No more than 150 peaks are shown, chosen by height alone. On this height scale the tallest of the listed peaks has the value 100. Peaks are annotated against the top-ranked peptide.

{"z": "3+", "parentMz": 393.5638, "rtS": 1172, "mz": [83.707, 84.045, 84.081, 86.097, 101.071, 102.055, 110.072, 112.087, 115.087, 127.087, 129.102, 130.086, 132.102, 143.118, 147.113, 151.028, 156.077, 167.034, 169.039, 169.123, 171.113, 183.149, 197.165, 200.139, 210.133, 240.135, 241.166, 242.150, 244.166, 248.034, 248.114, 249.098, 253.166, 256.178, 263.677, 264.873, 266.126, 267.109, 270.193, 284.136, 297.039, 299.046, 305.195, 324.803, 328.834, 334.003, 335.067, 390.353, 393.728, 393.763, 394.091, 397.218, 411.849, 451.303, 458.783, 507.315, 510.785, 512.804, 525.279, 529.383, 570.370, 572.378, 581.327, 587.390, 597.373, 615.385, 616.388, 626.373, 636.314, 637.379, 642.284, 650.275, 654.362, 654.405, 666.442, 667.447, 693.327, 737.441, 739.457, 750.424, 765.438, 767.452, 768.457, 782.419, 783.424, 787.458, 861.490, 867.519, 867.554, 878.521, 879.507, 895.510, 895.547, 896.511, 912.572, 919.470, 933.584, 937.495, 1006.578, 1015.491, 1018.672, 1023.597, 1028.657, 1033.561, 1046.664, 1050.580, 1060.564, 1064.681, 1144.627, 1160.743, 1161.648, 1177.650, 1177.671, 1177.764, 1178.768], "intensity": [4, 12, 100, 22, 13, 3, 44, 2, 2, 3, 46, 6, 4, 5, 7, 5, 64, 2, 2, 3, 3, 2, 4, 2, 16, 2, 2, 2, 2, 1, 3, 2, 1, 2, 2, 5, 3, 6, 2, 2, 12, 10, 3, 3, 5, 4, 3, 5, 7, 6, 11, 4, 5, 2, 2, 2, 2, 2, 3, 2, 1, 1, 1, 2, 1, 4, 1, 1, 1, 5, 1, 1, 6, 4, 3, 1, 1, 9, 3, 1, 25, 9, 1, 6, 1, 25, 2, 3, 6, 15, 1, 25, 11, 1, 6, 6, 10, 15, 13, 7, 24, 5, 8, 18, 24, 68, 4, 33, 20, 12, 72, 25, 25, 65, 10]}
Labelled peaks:
m/z 84.081: imm. K-NH3
m/z 1050.580: y8
m/z 156.077: y1
m/z 110.072: imm. H
m/z 765.438: b6-NH3
m/z 86.097: imm. L/I
m/z 1033.561: y8-NH3
m/z 937.495: y7
m/z 878.521: b7-NH3
m/z 1006.578: b8-NH3
m/z 101.071: imm. Q
m/z 84.045: imm. Q-NH3
m/z 895.547: b7
m/z 867.554: a7
m/z 267.109: y2-NH3
m/z 1023.597: b8
m/z 637.379: b5-NH3
m/z 654.405: b5
m/z 397.218: y3
m/z 525.279: y4
m/z 266.126: y2-H2O
m/z 112.087: imm. R-NH3
m/z 284.136: y2
m/z 263.677: b4^2
m/z 636.314: y5-NH3
Rank 1: KLRQQQLQH (confidence 0.50); else KLRQQQIQH (confidence 0.50)
I/L variants: identical fragment masses.
Measured neutral mass: 1177.670 Da

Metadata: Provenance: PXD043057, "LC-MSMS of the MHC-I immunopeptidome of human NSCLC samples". The sample originates from Homo sapiens. Sample conditions: material: lung tumor tissue; clinical group: non-small cell lung carcinoma; extract: MHC class I immunoprecipitation (W6/32), eluted peptides. Prep note: protease digestion skipped. What were the spectra measured on? orbitrap.